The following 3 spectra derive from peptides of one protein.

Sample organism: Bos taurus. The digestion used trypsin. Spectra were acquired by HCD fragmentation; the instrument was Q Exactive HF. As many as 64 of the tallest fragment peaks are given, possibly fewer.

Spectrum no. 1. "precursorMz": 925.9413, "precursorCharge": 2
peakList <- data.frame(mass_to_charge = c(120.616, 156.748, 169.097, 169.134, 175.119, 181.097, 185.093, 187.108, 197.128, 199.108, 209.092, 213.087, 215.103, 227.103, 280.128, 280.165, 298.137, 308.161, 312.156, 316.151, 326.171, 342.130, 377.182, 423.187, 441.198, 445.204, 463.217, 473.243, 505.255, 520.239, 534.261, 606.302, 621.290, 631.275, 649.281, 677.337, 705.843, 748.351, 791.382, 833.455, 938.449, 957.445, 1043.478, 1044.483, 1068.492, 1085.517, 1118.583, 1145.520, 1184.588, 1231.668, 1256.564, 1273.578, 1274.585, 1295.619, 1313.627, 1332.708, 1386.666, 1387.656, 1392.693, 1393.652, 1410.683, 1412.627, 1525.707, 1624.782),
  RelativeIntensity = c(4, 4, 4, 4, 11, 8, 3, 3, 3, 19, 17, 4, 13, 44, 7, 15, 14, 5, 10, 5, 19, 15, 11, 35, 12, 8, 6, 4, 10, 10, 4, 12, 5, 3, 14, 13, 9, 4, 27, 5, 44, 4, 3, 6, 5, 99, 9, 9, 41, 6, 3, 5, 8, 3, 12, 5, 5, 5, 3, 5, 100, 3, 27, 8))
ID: EPVDPEVFFNATGC(+57.02)LR
ID confidence: firm
Assigned peaks:
- 169.134: int(PV-CO)
- 175.119: y1
- 185.093: int(DP-CO)
- 187.108: int(VD-CO)
- 197.128: int(PV)
- 199.108: a2
- 209.092: b2-H2O
- 213.087: int(DP)
- 215.103: int(VD)
- 227.103: b2
- 308.161: b3-H2O
- 312.156: int(PVD)
- 326.171: b3
- 342.130: int(DPE)
- 423.187: b4-H2O
- 441.198: b4
- 473.243: int(PEVF)
- 505.255: y4
- 520.239: b5-H2O
- 534.261: y9-H2O^2+
- 606.302: y5
- 649.281: b6-H2O
- 677.337: y6
- 705.843: y12^2+
- 748.351: b7-H2O
- 791.382: y7
- 938.449: y8
- 1068.492: y9-NH3
- 1085.517: y9
- 1184.588: y10
- 1295.619: y11-H2O
- 1313.627: y11
- 1393.652: y12-NH3
- 1410.683: y12
- 1525.707: y13
- 1624.782: y14

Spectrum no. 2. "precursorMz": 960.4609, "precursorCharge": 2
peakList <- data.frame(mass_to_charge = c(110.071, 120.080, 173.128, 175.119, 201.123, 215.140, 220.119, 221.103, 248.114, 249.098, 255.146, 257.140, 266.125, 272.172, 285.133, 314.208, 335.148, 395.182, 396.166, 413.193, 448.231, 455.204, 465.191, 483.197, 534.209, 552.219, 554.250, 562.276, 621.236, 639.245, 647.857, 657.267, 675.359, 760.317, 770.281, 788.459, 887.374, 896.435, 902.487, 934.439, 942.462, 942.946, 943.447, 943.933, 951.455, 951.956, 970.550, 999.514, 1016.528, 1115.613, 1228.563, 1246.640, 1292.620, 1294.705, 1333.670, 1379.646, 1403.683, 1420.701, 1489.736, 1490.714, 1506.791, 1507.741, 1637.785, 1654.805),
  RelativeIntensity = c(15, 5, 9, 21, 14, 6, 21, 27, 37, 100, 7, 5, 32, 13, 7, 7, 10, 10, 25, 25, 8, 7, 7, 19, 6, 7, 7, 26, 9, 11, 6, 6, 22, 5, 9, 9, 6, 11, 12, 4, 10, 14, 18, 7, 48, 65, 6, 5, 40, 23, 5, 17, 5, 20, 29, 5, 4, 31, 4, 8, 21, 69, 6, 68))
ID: QHFSSSMVNNIINLC(+57.02)R
ID confidence: firm
Assigned peaks:
- 110.071: Imm-H
- 120.080: Imm-F
- 175.119: y1
- 248.114: b2-H2O
- 249.098: b2-NH3
- 257.140: int(HF-CO)
- 266.125: b2
- 285.133: int(HF)
- 335.148: y2
- 395.182: b3-H2O
- 396.166: b3-NH3
- 413.193: b3
- 448.231: y3
- 483.197: b4-NH3
- 562.276: y4
- 657.267: b6-NH3
- 675.359: y5
- 887.374: b8-NH3
- 896.435: y15^2+
- 902.487: y7
- 951.455: p-H2O^2+
- 951.956: p-NH3^2+
- 1016.528: y8
- 1246.640: y10
- 1333.670: y11
- 1403.683: y12-NH3
- 1420.701: y12
- 1489.736: y13-H2O
- 1490.714: y13-NH3
- 1507.741: y13
- 1637.785: y14-NH3
- 1654.805: y14

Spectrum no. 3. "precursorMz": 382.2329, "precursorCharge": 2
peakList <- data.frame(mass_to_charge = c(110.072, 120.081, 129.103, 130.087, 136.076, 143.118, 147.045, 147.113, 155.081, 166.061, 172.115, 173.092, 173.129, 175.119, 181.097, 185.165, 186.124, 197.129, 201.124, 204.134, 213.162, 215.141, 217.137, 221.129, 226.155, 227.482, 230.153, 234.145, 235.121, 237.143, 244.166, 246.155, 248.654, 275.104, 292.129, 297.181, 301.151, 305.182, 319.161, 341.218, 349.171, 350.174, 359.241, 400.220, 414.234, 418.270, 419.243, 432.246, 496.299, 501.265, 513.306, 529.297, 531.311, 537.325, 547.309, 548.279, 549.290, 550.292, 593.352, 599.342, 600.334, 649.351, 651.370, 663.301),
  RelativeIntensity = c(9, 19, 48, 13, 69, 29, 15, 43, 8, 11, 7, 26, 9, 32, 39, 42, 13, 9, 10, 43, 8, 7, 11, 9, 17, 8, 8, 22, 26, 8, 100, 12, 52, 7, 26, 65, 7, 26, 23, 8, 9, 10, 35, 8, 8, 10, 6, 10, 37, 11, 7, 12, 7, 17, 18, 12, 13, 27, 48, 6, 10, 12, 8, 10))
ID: GLPHIAR
ID confidence: good
Assigned peaks:
- 110.072: Imm-H
- 143.118: a2
- 175.119: y1
- 246.155: y2
- 248.654: y4^2+
- 297.181: y5^2+
- 359.241: y3
- 419.243: int(PHIA)
- 496.299: y4
- 593.352: y5

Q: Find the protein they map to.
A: Plakophilin-1 (PKP1, Q28161).

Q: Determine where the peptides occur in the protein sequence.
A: EPVDPEVFFNATGCLR (397-412), GLPHIAR (576-582), QHFSSSMVNNIINLCR (658-673).

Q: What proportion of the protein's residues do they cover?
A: 5% of the protein: 39 of 727 residues.